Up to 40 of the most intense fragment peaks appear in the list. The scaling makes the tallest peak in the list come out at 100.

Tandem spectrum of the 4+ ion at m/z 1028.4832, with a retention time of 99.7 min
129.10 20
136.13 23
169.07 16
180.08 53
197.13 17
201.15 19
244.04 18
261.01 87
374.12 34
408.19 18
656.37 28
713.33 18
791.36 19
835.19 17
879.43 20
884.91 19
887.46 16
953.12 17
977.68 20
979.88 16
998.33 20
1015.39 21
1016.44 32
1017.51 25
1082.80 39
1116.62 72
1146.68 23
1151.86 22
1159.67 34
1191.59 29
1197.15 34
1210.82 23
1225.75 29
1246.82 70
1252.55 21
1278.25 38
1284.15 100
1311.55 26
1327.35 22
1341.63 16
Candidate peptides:
1. IM(+15.99)LFNETSDDFEFNADRYLFAENPVVHLDTATSGSK isolated at M+1 [leaning, 70%]
2. IM(+15.99)LFNETSDDFEFNADRYLFAEN(+0.98)PVVHLDTATSGSK [doubtful, 10%]
3. IM(+15.99)LFNETSDDFEFN(+0.98)ADRYLFAENPVVHLDTATSGSK [doubtful, 5%]
Observed mass: 4109.904 Da (M+1 peak)
Peak assignments under the best match: 1284.15 -> y34+++ | 261.01 -> b2 | 1082.80 -> y29+++ | 1197.15 -> y32+++ | 374.12 -> b3 | 1016.44 -> y10 | 656.37 -> y13++ | 1311.55 -> y13 | 1017.51 -> y10 isotope | 136.13 -> Imm-Y | 1015.39 -> y27+++ | 879.43 -> y9 | 998.33 -> y10-H2O | 129.10 -> y1-H2O | 884.91 -> y24+++ | 244.04 -> b2-NH3 | 713.33 -> y14++

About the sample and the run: Peptides were generated by digestion with trypsin. Mass spectrometer Orbitrap Fusion, fragmentation HCD. Expect fragment mass errors of up to 0.5 m/z.